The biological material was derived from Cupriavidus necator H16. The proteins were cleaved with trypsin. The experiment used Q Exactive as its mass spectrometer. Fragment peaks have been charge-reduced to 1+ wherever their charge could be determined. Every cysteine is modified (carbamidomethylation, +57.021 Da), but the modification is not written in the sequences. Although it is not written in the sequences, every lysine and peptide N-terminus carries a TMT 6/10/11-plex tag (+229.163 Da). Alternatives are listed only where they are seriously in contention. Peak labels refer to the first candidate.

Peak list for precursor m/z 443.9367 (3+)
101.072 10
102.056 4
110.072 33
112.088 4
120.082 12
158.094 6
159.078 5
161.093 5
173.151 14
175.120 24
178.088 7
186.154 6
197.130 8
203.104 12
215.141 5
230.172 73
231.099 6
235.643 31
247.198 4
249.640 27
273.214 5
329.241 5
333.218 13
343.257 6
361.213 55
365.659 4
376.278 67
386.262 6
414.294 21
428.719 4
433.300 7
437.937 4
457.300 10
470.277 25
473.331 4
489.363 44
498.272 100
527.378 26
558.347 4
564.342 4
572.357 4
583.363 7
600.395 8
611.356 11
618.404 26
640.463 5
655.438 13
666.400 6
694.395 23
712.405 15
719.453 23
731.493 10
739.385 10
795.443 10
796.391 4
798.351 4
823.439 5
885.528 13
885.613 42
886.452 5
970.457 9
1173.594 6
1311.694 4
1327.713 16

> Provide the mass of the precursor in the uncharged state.
M = (m/z − 1.00728) × 3 = 1328.788 Da.

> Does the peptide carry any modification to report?
The answer is no.

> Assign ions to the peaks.
102.056 imm E | 110.072 imm H | 197.130 internal LT-H2O | 203.104 internal TE-CO | 215.141 internal LT | 230.172 intact tag | 231.099 internal TE | 249.640 b2++ | 333.218 a1 | 361.213 b1 | 376.278 y1 | 437.937 p-H2O+++ | 470.277 a2 | 489.363 y2 | 498.272 b2 | 583.363 a3 | 600.395 y3-H2O | 611.356 b3 | 618.404 y3 | 694.395 b4-H2O | 712.405 b4 | 719.453 y4 | 823.439 b5-H2O

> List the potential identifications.
MHLTELK
Confidence: near certain, 99%

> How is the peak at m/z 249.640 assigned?
The identity of the m/z 249.640 peak is b2++: the first 2 residues (MH), charge 2+.

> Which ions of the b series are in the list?
b1, b2, b3 and b4.

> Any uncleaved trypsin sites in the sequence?
No.